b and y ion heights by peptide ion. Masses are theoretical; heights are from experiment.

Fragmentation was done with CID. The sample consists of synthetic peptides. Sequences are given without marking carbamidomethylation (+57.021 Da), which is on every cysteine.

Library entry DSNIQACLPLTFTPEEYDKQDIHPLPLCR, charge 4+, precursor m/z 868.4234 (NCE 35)
317.109 50 b3
430.193 80 b4
503.287 50 y8(2+)
558.252 30 b5
595.298 10 y14(3+)
629.289 50 b6
670.663 40 y16(3+)
688.877 30 y11(2+)
704.346 30 y17(3+)
753.369 20 y18(3+)
755.423 60 y6
787.051 20 y19(3+)
789.320 80 b7
824.746 30 y20(3+)
827.922 20 y13(2+)
857.097 320 y21(3+)
894.791 130 y22(3+)
902.404 20 b8
948.135 420 y23(3+)
971.814 999 y24(3+)
976.136 20 b25(3+)
1005.566 70 y8
1008.487 500 b26(3+)
1014.500 709 y25(3+)
1052.195 150 y26(3+)
1056.015 60 y17(2+)
1099.525 10 b28(3+)
1112.541 10 b10
1120.593 10 y9
1129.549 30 y18(2+)
1180.073 40 y19(2+)
1233.560 30 b21(2+)
1236.615 10 y20(2+)
1285.141 190 y21(2+)
1341.683 20 y22(2+)

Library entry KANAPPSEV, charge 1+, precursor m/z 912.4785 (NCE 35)
314.182 20 b3
385.219 30 b4
431.214 60 y4
482.272 60 b5
528.266 999 y5
579.325 10 b6
599.304 80 y6
666.357 20 b7
713.346 20 y7
784.384 20 y8
795.400 210 b8

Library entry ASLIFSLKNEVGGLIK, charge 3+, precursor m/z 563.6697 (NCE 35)
272.160 60 b3
358.221 10 y7(2+)
385.245 120 b4
415.243 40 y8(2+)
430.302 60 y4
479.290 60 y9(2+)
487.324 460 y5
532.313 50 b5
535.832 80 y10(2+)
552.308 260 b10(2+)
579.348 190 y11(2+)
586.392 150 y6
601.843 310 b11(2+)
619.345 20 b6
630.353 30 b12(2+)
652.882 999 y12(2+)
709.424 569 y13(2+)
715.435 70 y7
732.429 40 b7
765.966 639 y14(2+)
771.948 50 b15(2+)
809.482 100 y15(2+)
829.478 140 y8
860.524 30 b8
974.567 10 b9
1103.609 40 b10

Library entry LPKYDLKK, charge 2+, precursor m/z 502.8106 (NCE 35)
147.113 30 y1
211.144 60 b2
275.208 20 y2
339.239 70 b3
388.292 370 y3
397.742 609 y6(2+)
429.758 90 b7(2+)
446.269 999 y7(2+)
617.329 370 b5
666.382 220 y5
730.413 120 b6
794.477 200 y6
858.508 340 b7
891.530 90 y7

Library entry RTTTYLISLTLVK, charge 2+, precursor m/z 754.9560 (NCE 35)
246.181 117 y2
258.156 11 b2
359.204 128 b3
368.703 32 b6(2+)
387.260 21 y7(2+)
425.245 85 b7(2+)
460.251 244 b4
468.761 128 b8(2+)
525.334 32 y9(2+)
573.397 53 y5
575.858 468 y10(2+)
623.315 489 b5
626.382 32 y11(2+)
632.369 85 b11(2+)
660.429 244 y6
681.903 74 b12(2+)
736.399 553 b6
773.513 85 y7
849.483 999 b7
886.597 53 y8
936.515 255 b8
1049.661 340 y9
1150.708 383 y10
1251.756 32 y11
1263.731 680 b11
1352.804 74 y12
1362.799 638 b12

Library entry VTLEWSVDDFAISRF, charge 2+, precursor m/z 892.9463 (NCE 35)
322.187 67 y2
409.219 533 y3
443.250 333 b4
522.303 333 y4
578.785 133 y10(2+)
593.341 999 y5
629.329 200 b5
671.825 67 y11(2+)
716.361 133 b6
740.409 200 y6
792.888 200 y13(2+)
810.407 799 b14(2+)
815.430 133 b7
855.436 266 y7
930.457 133 b8
970.463 799 y8
1045.484 67 b9
1069.531 400 y9
1156.563 866 y10
1192.552 67 b10
1263.589 200 b11
1342.643 466 y11
1376.673 333 b12
1471.685 67 y12

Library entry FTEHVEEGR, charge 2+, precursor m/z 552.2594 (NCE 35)
175.119 20 y1
232.140 490 y2
249.123 210 b2
361.183 320 y3
363.680 769 y6(2+)
378.166 50 b3
428.201 390 y7(2+)
478.725 549 y8(2+)
490.226 989 y4
515.225 250 b4
589.294 999 y5
614.293 420 b5
726.353 779 y6
743.336 170 b6
855.396 500 y7
872.378 380 b7
929.400 40 b8
956.443 40 y8

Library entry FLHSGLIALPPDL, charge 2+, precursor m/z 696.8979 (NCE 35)
328.182 40 b6(2+)
344.182 60 y3
441.234 889 y4
525.311 10 b10(2+)
554.318 60 y5
566.822 20 y11(2+)
573.837 20 b11(2+)
623.364 10 y12(2+)
625.356 30 y6
631.351 60 b12(2+)
655.356 30 b6
738.440 10 y7
768.440 40 b7
839.477 90 b8
952.561 999 b9
1049.614 30 b10

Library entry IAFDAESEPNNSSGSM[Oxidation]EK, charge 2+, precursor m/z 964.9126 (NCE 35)
423.191 20 y3
447.224 20 b4
510.223 10 y4
518.261 10 b5
567.244 40 y5
647.304 60 b6
654.276 50 y6
734.336 30 b7
741.308 70 y7
855.351 40 y8
863.378 310 b8
872.852 60 y16(2+)
1066.447 999 y10
1074.474 20 b10
1188.517 30 b11
1195.490 130 y11
1275.549 30 b12
1282.522 200 y12
1362.581 20 b13
1411.564 70 y13
1482.601 30 y14
1597.628 10 y15